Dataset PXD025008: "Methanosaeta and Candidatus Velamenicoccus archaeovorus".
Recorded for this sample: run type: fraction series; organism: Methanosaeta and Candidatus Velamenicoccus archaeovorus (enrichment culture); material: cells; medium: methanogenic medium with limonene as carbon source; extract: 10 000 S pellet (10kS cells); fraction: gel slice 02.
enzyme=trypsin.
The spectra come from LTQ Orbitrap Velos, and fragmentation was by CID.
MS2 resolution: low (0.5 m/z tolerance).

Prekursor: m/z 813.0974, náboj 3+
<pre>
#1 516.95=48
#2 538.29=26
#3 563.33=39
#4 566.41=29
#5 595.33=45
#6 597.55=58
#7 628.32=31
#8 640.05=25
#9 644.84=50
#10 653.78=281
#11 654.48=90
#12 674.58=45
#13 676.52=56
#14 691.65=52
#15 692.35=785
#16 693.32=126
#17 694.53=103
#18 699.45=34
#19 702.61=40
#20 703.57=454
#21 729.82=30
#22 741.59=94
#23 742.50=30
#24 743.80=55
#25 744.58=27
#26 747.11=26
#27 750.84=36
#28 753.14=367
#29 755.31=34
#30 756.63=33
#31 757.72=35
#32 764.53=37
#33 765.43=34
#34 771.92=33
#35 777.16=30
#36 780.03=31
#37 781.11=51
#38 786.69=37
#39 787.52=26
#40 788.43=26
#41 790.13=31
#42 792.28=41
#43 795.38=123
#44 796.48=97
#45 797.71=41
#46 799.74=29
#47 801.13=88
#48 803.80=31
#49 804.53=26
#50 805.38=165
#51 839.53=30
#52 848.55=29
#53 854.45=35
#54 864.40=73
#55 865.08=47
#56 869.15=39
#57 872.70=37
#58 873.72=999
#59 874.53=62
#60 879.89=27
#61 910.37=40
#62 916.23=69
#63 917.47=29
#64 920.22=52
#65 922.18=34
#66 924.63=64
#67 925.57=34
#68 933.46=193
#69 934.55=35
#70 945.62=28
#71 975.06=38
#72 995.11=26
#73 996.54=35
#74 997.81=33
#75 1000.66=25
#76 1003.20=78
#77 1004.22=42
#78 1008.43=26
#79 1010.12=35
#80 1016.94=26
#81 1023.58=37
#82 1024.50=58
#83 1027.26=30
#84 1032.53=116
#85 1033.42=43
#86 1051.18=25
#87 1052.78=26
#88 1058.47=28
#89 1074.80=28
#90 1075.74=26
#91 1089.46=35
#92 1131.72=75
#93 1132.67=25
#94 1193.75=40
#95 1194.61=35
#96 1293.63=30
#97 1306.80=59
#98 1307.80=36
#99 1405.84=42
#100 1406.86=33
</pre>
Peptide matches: {"EPLIQIQGADQIVVQLPGM(ox)TDR": "99%"}
Chemical formula: C105H177N29O35S | Calculated monoisotopic mass: 2436.2683 Da | Bond coverage: 8 of 21 | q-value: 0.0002
Peak labels: 538.29 [y4], 563.33 [b5-H2O], 595.33 [y5], 653.78 [b12++], 692.35 [y6], 693.32 [y6 isotope], 703.57 [b13++], 753.14 [b14++], 804.53 [b7-H2O], 805.38 [y7], 873.72 [b16++], 933.46 [y8], 934.55 [y8 isotope], 1032.53 [y9], 1033.42 [y9 isotope], 1131.72 [y10], 1132.67 [y10 isotope], 1193.75 [b11], 1194.61 [b11 isotope], 1306.80 [b12], 1307.80 [b12 isotope], 1405.84 [b13], 1406.86 [b13 isotope]